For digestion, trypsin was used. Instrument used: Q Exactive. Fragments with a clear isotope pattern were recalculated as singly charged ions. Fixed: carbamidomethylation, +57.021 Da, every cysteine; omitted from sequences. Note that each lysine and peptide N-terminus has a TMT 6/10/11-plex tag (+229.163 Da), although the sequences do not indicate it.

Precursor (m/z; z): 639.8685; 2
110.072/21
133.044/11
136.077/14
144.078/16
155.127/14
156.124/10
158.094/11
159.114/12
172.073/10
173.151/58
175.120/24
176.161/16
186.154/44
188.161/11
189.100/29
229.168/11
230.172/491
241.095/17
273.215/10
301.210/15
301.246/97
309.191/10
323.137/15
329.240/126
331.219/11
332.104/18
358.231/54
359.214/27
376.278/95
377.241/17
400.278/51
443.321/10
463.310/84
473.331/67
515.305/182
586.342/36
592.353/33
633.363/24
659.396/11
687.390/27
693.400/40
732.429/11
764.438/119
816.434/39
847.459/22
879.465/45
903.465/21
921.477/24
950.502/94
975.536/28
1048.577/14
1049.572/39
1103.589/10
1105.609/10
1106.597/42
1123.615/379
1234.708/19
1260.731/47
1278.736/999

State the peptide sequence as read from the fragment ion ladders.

Precursor at m/z 639.8685 and 2+, hence neutral mass 1277.722 Da.

From the C-terminus, the y series, with water plus one proton (19.018) as its origin:
y1 376.278: +357.260 = K(+229.16)
y2 463.310: +87.032 = S
y3 592.353: +129.043 = E
y4 693.400: +101.047 = T
y5 764.438: +71.038 = A
y6 879.465: +115.027 = D
y7 950.502: +71.037 = A
Last y ion to whole peptide (MH+): 328.23 = V with the terminal +229.16

b series from the N-terminal end, starting value H+ (1.007):
b1 329.240: +328.233 = V with the terminal +229.16
b2 400.278: +71.038 = A
b3 515.305: +115.027 = D
b4 586.342: +71.037 = A
b5 687.390: +101.048 = T
b6 816.434: +129.044 = E
b7 903.465: +87.031 = S
MH+ less water exceeds the last b ion by 357.25, corresponding to K(+229.16)

Calculated mass 1277.723 Da; matched peptide VADATESK.

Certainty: 99%
Assignments: 376.278 = y1+; 463.310 = y2+; 592.353 = y3+; 693.400 = y4+; 764.438 = y5+; 879.465 = y6+; 950.502 = y7+; 329.240 = b1+; 400.278 = b2+; 515.305 = b3+; 586.342 = b4+; 687.390 = b5+; 816.434 = b6+; 903.465 = b7+; 301.246 = a1+; 659.396 = a5+; 1278.736 = precursor+; 230.172 = cleaved tag